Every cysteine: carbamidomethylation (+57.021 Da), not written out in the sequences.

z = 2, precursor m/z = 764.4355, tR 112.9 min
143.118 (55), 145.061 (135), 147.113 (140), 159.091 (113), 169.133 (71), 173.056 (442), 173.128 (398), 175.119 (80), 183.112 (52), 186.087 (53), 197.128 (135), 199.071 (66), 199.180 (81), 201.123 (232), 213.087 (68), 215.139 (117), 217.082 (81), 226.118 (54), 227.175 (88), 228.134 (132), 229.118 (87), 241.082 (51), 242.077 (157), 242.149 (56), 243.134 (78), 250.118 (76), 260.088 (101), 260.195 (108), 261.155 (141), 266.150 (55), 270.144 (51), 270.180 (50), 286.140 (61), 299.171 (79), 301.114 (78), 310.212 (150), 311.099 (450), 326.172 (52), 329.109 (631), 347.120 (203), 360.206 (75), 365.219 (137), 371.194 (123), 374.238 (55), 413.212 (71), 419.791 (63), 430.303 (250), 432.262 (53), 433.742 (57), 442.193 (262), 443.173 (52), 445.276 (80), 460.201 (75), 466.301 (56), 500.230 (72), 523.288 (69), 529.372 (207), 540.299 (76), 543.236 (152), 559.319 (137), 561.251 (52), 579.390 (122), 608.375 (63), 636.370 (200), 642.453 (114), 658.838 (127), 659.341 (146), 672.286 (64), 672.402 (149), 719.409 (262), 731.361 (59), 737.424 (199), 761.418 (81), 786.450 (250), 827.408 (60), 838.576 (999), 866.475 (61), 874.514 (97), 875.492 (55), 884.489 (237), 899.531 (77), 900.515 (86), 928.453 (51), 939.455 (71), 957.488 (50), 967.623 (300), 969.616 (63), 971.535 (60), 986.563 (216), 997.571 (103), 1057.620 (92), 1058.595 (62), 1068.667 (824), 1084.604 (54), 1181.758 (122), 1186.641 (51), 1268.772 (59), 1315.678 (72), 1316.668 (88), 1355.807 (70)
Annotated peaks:
| m/z | ion |
|---|---|
| 147.113 | y1 +K |
| 260.195 | y2 +L |
| 430.303 | y4 +GL |
| 529.372 | y5 +V |
| 642.453 | y6 +I |
| 838.576 | y8 +PV |
| 419.791 | y8++ |
| 967.623 | y9 +E |
| 1068.667 | y10 +T |
| 1181.758 | y11 +L |
| 1268.772 | y12 +S |
| 1355.807 | y13 +S |
| 173.056 | b1 +[Carbamyl]-E |
| 260.088 | b2 +S |
| 347.120 | b3 +S |
| 460.201 | b4 +L |
| 561.251 | b5 +T |
| 242.077 | b2-H2O |
| 329.109 | b3-H2O |
| 442.193 | b4-H2O |
| 543.236 | b5-H2O |
| 672.286 | b6-H2O |
| 145.061 | a1 |
| 169.133 | int(PV-CO) |
| 173.128 | int(SL-CO) |
| 183.112 | int(SL-H2O) |
| 197.128 | int(PV) |
| 199.180 | int(LL-CO) |
| 201.123 | int(SL) |
| 215.139 | int(LT) |
| 227.175 | int(LL) |
| 270.180 | int(IVG) |
| 310.212 | int(PVI) |
| 326.172 | int(EPV) |
| 466.301 | int(PVIVG) |
| 579.390 | int(PVIVGL) |
Best match: [Carbamyl]-ESSLTEPVIVGLLK
Confidence: firm
PTMs: carbamylation on the N-terminus
Chemical formula: C68H118N16O23
Theoretical neutral mass: 1526.8556 Da
Precursor mass error: +0.6 ppm
Share of listed intensity explained: 53%
Bonds covered: 11 of 13
Species: Homo sapiens
Measured neutral mass: 1526.856 Da
Order not fixed by the main ion series: P7-V8, G11-L12

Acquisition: Sample source (organism): Homo sapiens. The sample: strain: NB4; material: cells; medium: RPMI-1640; method: label-free nanoLC-MS/MS, Q Exactive, Top10 HCD. The proteins underwent trypsin digestion. Tandem mass spectra were obtained by HCD.